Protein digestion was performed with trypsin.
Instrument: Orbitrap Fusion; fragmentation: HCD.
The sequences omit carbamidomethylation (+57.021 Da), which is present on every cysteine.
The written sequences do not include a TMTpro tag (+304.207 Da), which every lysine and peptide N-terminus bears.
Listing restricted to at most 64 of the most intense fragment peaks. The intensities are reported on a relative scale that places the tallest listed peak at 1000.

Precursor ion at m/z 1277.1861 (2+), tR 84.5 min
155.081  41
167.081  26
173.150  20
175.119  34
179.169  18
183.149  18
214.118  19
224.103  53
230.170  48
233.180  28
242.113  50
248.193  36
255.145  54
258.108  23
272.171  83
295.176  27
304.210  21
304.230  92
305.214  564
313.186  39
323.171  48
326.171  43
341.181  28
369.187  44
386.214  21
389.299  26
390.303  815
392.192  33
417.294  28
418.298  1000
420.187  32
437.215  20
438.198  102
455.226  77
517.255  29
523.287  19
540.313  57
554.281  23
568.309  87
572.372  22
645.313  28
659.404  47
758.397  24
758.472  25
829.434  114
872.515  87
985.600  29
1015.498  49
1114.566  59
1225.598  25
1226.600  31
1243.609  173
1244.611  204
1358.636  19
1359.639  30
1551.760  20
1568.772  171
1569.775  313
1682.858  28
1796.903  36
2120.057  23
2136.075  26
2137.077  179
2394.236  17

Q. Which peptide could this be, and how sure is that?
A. IPGSVNIPLDEVGEALQMNPR
Chance of being right: 0.99
Next best: nothing close

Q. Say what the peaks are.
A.
175.119 y1
272.171 y2
386.214 y3
517.255 y4
645.313 y5
758.397 y6
829.434 y7
1015.498 y9
1114.566 y10
1243.609 y11
1358.636 y12
1568.772 y14
2136.075 y20
418.298 b1
572.372 b3
659.404 b4
758.472 b5
872.515 b6
985.600 b7
255.145 y2-NH3
369.187 y3-NH3
1225.598 y11-H2O
390.303 a1
155.081 int. PG
214.118 int. VN
224.103 int. PGS-H2O
242.113 int. PGS
258.108 int. GEA
313.186 int. ALQ
326.171 int. PLD
341.181 int. PGSV
455.226 int. PGSVN
554.281 int. PLDEV
568.309 int. PGSVNI
305.214 cleaved tag
1226.600 y11-H2O M+1
1244.611 y11 M+1
1359.639 y12 M+1
1569.775 y14 M+1

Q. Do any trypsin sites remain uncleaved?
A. Zero missed sites.

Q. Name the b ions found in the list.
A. b1, b3, b4, b5, b6 and b7.